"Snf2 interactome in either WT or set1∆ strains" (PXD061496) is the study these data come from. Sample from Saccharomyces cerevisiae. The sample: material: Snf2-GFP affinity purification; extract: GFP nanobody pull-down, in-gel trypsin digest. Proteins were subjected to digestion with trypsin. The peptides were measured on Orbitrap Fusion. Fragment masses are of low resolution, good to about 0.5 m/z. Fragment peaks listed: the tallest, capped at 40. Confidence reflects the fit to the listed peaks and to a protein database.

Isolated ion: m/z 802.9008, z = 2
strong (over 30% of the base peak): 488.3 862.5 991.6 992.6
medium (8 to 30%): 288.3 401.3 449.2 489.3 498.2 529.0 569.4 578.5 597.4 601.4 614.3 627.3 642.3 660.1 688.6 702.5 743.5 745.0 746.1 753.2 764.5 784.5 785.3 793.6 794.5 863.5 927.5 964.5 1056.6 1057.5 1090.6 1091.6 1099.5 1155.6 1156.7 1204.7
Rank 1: VGS(fo)ENVEC(cam)TISILR 0.75; (fo)-VGSENVEC(cam)TISILR 0.10
The peaks do not settle the modification site.
Species: Saccharomyces cerevisiae
Interpreted peaks (first sequence):
  991.6 y_8
  488.3 y_4
  992.6 y_8 isotope
  862.5 y_7
  1090.6 y_9
  702.5 y_6
  597.4 b_6-NH3
  401.3 y_3 or b_4
  614.3 b_6
  863.5 y_7 isotope
  288.3 y_2
  601.4 y_5
  1204.7 y_10
  1091.6 y_9 isotope
  498.2 b_5-NH3
  1099.5 b_10-H2O
  743.5 b_7
  489.3 y_4 isotope